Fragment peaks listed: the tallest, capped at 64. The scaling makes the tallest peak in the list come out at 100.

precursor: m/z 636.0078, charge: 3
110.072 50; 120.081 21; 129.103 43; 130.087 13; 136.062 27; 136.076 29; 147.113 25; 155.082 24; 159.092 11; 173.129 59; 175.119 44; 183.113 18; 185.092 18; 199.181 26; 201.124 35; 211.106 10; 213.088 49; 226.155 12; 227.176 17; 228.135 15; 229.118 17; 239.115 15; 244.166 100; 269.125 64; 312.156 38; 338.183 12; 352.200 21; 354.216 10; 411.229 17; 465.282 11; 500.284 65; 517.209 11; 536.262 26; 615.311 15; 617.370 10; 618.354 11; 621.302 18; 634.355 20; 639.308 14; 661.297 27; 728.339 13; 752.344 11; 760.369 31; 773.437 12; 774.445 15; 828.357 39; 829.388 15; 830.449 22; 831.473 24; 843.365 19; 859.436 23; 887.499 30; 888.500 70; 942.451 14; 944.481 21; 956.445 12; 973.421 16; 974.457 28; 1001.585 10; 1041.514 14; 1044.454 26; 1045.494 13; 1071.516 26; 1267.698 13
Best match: [Acetyl]-SVHSSVPLLNSKDPIDR
Probability: 35%
Neutral mass: 1905.002 Da
Ion assignments:
110.072 50 "immonium H"; 120.081 21 "n/a"; 129.103 43 "n/a"; 130.087 13 "n/a"; 136.062 27 "n/a"; 136.076 29 "n/a"; 147.113 25 "n/a"; 155.082 24 "n/a"; 159.092 11 "n/a"; 173.129 59 "n/a"; 175.119 44 "y1"; 183.113 18 "n/a"; 185.092 18 "n/a"; 199.181 26 "n/a"; 201.124 35 "a2"; 211.106 10 "b2-H2O"; 213.088 49 "n/a"; 226.155 12 "n/a"; 227.176 17 "n/a"; 228.135 15 "n/a"; 229.118 17 "b2"; 239.115 15 "n/a"; 244.166 100 "n/a"; 269.125 64 "n/a"; 312.156 38 "n/a"; 338.183 12 "a3"; 352.200 21 "n/a"; 354.216 10 "n/a"; 411.229 17 "n/a"; 465.282 11 "n/a"; 500.284 65 "y4"; 517.209 11 "n/a"; 536.262 26 "n/a"; 615.311 15 "y5"; 617.370 10 "n/a"; 618.354 11 "n/a"; 621.302 18 "b6-H2O"; 634.355 20 "y11 2+"; 639.308 14 "b6"; 661.297 27 "n/a"; 728.339 13 "n/a"; 752.344 11 "n/a"; 760.369 31 "n/a"; 773.437 12 "n/a"; 774.445 15 "n/a"; 828.357 39 "n/a"; 829.388 15 "n/a"; 830.449 22 "n/a"; 831.473 24 "n/a"; 843.365 19 "n/a"; 859.436 23 "n/a"; 887.499 30 "n/a"; 888.500 70 "n/a"; 942.451 14 "n/a"; 944.481 21 "y8"; 956.445 12 "n/a"; 973.421 16 "n/a"; 974.457 28 "n/a"; 1001.585 10 "n/a"; 1041.514 14 "n/a"; 1044.454 26 "n/a"; 1045.494 13 "n/a"; 1071.516 26 "n/a"; 1267.698 13 "y11"

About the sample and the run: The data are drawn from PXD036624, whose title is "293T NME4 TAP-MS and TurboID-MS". The biological source of the sample is Homo sapiens. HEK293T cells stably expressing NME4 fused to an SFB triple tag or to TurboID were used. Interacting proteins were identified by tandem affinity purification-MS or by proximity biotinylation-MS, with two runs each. Experimental condition: strain: HEK293T; material: cells; treatment: bait: NME4. For digestion, trypsin was used. The fragmentation method was HCD, and the measurements were made on Q Exactive HF.